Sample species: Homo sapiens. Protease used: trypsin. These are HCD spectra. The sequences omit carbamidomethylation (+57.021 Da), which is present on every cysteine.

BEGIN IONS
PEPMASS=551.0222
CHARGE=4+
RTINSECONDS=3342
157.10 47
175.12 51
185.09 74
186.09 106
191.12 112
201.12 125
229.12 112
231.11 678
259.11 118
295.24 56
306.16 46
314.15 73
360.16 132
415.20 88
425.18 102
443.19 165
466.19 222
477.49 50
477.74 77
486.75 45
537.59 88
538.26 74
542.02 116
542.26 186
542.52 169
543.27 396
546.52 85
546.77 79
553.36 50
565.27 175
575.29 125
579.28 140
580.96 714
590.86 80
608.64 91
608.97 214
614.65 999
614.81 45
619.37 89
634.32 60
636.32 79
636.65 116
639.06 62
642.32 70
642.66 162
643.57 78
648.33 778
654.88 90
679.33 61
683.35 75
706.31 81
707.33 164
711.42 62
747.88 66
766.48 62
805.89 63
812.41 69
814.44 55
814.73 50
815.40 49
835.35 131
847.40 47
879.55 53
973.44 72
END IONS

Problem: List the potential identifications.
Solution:
  (-17.03)-QFTTLNRLDRHEQICMR: almost certain, 99%

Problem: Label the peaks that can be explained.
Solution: y14(3+) (614.65), y15(3+) (648.33), y13(3+) (580.96), a2 (231.11), y12(3+) (543.27), y3 (466.19), y8(2+) (565.27), b4-H2O (443.19), y5 (707.33), y4 (579.28), b3 (360.16), int LD-CO (201.12), b2 (259.11), int LD (229.12), parent-H2O(4+) (546.52), parent-NH3(4+) (546.77), b11(2+) (683.35), y7 (973.44), b12(2+) (747.88), y12-NH3(2+) (805.89), y10(2+) (679.33), y1 (175.12), y2 (306.16)

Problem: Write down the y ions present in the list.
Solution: y1, y2, y3, y4, y5, y7, y8, y10, y12, y13, y14 and y15.

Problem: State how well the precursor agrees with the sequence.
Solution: The calculated m/z is 551.0230, so the error is -1.5 ppm.